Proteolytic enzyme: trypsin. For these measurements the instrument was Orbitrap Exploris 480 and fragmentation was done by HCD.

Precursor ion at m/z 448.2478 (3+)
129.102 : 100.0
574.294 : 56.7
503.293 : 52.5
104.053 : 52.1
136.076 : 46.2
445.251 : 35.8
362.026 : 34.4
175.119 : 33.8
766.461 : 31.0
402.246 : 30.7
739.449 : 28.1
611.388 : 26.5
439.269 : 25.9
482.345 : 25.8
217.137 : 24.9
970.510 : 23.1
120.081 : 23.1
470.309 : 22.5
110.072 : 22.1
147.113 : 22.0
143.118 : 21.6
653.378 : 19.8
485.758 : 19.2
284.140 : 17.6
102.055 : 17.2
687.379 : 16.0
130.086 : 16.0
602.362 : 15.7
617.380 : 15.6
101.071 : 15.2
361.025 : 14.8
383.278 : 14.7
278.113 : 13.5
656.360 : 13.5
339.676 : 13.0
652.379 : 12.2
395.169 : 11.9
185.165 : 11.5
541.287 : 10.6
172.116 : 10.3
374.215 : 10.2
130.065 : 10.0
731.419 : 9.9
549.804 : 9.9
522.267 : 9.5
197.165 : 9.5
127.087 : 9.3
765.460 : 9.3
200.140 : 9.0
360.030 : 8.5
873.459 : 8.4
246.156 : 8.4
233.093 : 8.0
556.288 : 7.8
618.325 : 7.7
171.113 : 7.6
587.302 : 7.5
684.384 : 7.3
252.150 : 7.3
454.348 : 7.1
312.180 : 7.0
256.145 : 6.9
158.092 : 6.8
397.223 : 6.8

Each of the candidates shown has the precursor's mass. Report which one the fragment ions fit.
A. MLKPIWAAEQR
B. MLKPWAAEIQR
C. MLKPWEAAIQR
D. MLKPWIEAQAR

The answer is MLKPWIEAQAR, option D. Count of matched b and y ions: 6 for A, 7 for B, 7 for C and 11 for D.

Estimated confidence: 99%
Peaks accounted for: 175.119 [y1], 246.156 [y2], 374.215 [y3], 445.251 [y4], 574.294 [y5], 687.379 [y6], 873.459 [y7], 970.510 [y8], 485.758 [y8(2+)], 549.804 [y9(2+)], 656.360 [b5], 158.092 [y1-NH3], 556.288 [y5-H2O], 217.137 [a2], 397.223 [internal-PWI], 101.071 [imm Q], 102.055 [imm E], 104.053 [imm M]